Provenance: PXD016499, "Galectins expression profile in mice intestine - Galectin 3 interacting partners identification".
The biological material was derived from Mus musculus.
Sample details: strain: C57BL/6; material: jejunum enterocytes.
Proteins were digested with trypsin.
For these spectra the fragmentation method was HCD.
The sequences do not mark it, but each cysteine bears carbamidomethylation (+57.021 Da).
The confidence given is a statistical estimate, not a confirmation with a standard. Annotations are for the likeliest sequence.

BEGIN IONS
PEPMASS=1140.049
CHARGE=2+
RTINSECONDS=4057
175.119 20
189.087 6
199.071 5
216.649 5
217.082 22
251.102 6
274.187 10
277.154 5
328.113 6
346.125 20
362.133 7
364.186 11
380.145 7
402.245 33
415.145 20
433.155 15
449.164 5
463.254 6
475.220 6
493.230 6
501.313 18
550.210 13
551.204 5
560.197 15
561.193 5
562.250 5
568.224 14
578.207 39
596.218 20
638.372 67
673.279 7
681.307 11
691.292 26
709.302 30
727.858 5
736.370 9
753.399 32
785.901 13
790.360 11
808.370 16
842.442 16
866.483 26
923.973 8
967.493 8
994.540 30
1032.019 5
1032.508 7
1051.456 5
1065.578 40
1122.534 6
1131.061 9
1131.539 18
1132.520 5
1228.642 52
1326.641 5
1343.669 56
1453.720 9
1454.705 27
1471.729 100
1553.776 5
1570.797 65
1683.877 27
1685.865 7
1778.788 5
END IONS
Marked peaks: y1 = 175.119 | y2 = 274.187 | y3 = 402.245 | y4 = 501.313 | y5 = 638.372 | y6 = 753.399 | y7 = 866.483 | y8 = 994.540 | y9 = 1065.578 | y10 = 1228.642 | y11 = 1343.669 | y12 = 1471.729 | y12^2+ = 736.370 | y13 = 1570.797 | y13^2+ = 785.901 | y14 = 1683.877 | y14^2+ = 842.442 | y15^2+ = 923.973 | y16^2+ = 967.493 | y17^2+ = 1032.019 | b2 = 217.082 | b3 = 346.125 | b4 = 433.155 | b5 = 596.218 | b6 = 709.302 | b7 = 808.370 | b9 = 1051.456 | b15 = 1778.788 | y11-NH3 = 1326.641 | y12-H2O = 1453.720 | y12-NH3 = 1454.705 | y12-NH3^2+ = 727.858 | y13-NH3 = 1553.776 | b2-H2O = 199.071 | b3-H2O = 328.113 | b4-H2O = 415.145 | b5-H2O = 578.207 | b6-H2O = 691.292 | b7-H2O = 790.360 | a2 = 189.087 | a5 = 568.224 | a6 = 681.307 | p-NH3^2+ = 1131.539 | SY internal = 251.102 | YL internal = 277.154 | ESY-H2O internal = 362.133 | SYL internal = 364.186 | ESY internal = 380.145 | SYLV internal = 463.254 | ESYL internal = 493.230
Rank 1: SEESYLVQDYAQLDHVQVR
Posterior probability: 99%
Elemental formula: C99H151N27O35
Explained intensity: 91%
Protein: Rho guanine nucleotide exchange factor 16 (Arhgef16, Q3U5C8)
Species: Mus musculus
Precursor neutral mass: 2278.083 Da